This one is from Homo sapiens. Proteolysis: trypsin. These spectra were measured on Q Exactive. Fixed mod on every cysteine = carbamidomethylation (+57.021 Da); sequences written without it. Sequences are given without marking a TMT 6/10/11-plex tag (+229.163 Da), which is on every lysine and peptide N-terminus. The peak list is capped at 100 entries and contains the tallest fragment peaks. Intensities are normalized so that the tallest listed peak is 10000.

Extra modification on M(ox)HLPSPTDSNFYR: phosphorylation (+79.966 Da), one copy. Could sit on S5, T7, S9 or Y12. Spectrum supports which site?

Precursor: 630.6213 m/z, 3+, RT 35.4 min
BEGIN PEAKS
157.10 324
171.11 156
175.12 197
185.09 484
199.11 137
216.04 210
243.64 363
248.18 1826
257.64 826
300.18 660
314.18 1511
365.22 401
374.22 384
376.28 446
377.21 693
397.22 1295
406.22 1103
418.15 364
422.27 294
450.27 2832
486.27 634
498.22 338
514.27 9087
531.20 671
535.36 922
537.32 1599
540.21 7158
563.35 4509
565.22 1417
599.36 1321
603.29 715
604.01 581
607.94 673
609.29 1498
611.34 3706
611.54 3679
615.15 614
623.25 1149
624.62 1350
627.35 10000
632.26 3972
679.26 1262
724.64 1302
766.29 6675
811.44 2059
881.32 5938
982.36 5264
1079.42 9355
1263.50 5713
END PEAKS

When tested against y2 at 418.15, y3 at 565.22 and y4 at 679.26, the placement at Y12 holds and the placement at S9 does not. The site that agrees with y3 at 565.22, y5 at 766.29 and y6 at 881.32 is Y12 and not T7. Y12 fits y8 2+ at 540.21, y5 at 766.29 and y8 at 1079.42; the alternative, S5, fails to. Y12 is the site: M(ox)HLPSPTDSNFY(ph)R.

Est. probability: 0.99
Peak annotations:
157.10  int(PS-CO)
171.11  int(PT-CO)
175.12  y1
185.09  int(PS)
199.11  int(PT)
216.04  Imm-Y(ph)
257.64  b2 2+
314.18  b3 2+
397.22  b5-H2O 2+
406.22  b5 2+
418.15  y2
486.27  a2
498.22  int(PSPTD)
514.27  b2
531.20  y8-H2O 2+
540.21  y8 2+
563.35  b3-CH4SO
565.22  y3
599.36  a3
609.29  p-CH4SO 3+
623.25  y10-H2O 2+
624.62  p-H2O 3+
627.35  b3
632.26  y10 2+
679.26  y4
766.29  y5
811.44  b5
881.32  y6
982.36  y7
1079.42  y8
1263.50  y10